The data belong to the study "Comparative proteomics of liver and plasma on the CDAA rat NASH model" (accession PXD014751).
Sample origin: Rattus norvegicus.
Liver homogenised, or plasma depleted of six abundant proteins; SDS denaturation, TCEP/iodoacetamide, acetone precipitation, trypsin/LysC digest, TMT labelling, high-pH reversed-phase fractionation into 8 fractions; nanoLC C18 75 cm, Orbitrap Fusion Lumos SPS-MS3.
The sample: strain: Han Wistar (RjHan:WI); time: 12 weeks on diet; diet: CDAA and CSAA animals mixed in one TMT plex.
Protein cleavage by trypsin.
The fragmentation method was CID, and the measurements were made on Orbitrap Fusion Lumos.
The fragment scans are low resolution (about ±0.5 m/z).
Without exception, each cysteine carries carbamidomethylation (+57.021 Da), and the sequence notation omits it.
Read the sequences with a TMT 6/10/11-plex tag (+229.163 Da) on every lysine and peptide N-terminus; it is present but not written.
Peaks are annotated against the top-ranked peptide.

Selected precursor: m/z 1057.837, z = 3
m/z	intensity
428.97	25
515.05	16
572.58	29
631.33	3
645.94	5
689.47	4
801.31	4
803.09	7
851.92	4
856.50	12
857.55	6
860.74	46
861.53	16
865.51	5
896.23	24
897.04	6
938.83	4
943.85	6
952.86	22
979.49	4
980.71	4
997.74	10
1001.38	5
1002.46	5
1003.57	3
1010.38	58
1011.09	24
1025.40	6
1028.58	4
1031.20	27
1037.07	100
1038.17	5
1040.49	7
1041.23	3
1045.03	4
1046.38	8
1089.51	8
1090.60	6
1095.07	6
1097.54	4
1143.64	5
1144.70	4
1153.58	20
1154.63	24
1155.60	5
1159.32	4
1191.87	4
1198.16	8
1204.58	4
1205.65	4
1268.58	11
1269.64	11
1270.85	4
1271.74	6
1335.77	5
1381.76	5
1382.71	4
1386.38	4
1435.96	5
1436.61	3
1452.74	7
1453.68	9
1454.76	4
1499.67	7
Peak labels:
  631.33 y5
  865.51 y7 +SM[Oxidation]
  979.49 y8 +N
  1153.58 y10 +SS
  1268.58 y11 +D
  1381.76 y12 +L
  1452.74 y13 +A
  856.50 b5
  428.97 b5++
  1028.58 b7 +GD
  515.05 b7++
  1143.64 b8 +D
  572.58 b8++
  645.94 b9++ +F
  689.47 b10++ +S
  803.09 b12++ +LN
  860.74 b13++ +D
  896.23 b14++ +A
  952.86 b15++ +L
  1010.38 b16++ +D
  857.55 b5 M+1
  1144.70 b8 M+1
  1269.64 y11 M+1
  1382.71 y12 M+1
First choice: RLLEDGDDFSLNDALDSSNSM[Oxidation]QTVQR
Reliability: 99%
Calculated mass: 3170.4989 Da; Matched intensity: 47%; Bond coverage: 13 of 25; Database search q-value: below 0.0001; Observed mass: 3170.489 Da; Order taken from the database: R1-D5, G6-D7, L11-N12, S20-M21, Q22-R26